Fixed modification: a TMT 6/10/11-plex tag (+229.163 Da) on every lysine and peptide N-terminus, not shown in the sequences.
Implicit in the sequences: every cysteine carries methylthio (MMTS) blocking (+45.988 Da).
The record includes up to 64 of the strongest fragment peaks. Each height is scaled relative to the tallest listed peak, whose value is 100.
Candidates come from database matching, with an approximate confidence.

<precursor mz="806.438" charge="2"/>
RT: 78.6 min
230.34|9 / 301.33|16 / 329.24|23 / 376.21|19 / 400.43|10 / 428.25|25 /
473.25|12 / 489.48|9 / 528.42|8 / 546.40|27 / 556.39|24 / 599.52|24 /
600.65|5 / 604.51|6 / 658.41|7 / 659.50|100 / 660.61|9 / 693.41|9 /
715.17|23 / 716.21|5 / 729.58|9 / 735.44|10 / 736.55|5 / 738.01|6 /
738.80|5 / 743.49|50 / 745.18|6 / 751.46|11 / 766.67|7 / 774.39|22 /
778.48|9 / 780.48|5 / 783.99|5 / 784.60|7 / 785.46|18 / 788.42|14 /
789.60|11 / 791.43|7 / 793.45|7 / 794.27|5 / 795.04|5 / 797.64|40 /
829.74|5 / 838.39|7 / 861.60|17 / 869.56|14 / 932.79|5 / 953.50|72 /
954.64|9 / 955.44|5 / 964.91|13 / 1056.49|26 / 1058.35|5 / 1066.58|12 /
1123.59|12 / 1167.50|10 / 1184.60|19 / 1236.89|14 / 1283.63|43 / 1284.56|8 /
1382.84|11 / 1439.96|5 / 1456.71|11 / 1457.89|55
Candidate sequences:
1. M[Oxidation]IGQICEVAK, probability 55%
Precursor neutral mass: 1610.861 Da
Peak identities: 376.21 (y1) | 546.40 (y3) | 788.42 (b5) | 1066.58 (b7) | 528.42 (y3-H2O) | 797.64 (precursor-H2O++)

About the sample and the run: Sample origin: Homo sapiens. Sample details: material: decellularised tumour scaffold; clinical group: myxoid liposarcoma. Proteolysis was carried out with trypsin. Instrument: Orbitrap Fusion, CID. Fragment m/z values are accurate only to about 0.5.